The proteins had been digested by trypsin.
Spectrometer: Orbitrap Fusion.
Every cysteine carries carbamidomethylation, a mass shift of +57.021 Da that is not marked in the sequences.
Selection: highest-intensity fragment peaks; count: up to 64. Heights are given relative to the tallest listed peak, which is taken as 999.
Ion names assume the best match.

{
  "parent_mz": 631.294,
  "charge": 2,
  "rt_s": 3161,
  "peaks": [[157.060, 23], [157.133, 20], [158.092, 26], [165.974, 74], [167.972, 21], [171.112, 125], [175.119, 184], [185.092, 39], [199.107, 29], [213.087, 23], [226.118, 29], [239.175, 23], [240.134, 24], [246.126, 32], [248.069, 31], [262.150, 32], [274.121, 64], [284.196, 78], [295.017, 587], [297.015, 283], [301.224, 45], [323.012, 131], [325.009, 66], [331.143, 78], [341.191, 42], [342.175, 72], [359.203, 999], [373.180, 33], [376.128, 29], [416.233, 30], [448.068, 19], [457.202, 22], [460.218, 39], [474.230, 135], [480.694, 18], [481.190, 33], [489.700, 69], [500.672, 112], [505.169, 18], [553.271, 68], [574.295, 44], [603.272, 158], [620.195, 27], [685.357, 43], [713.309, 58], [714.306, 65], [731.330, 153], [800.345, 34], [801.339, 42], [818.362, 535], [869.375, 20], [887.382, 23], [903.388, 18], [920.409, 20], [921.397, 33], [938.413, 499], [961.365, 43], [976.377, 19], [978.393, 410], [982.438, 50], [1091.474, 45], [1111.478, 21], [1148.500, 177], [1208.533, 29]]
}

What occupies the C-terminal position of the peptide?
Arginine (R).

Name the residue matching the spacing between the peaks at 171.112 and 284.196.
Delta = 113.084; match: leucine or isoleucine (L/I) (residue mass 113.084).

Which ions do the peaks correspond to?
175.12 is y1 | 262.15 is y2 | 359.20 is y3 | 474.23 is y4 | 603.27 is y5 | 731.33 is y6 | 818.36 is y7 | 978.39 is y8 | 489.70 is y8^2 | 1091.47 is y9 | 1148.50 is y10 | 171.11 is b2 | 284.20 is b3 | 903.39 is b8 | 158.09 is y1-17 | 341.19 is y3-18 | 342.18 is y3-17 | 457.20 is y4-17 | 714.31 is y6-17 | 800.35 is y7-18 | 801.34 is y7-17 | 961.37 is y8-17 | 480.69 is y8-18^2 | 481.19 is y8-17^2 | 185.09 is PS internal | 213.09 is DP internal | 246.13 is LC-28 internal | 248.07 is CS internal | 274.12 is LC internal | 331.14 is GLC internal | 376.13 is CSQ internal | 505.17 is CSQE internal

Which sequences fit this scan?
LGLCSQEDPSR (99%)

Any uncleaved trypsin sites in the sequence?
Count: 0.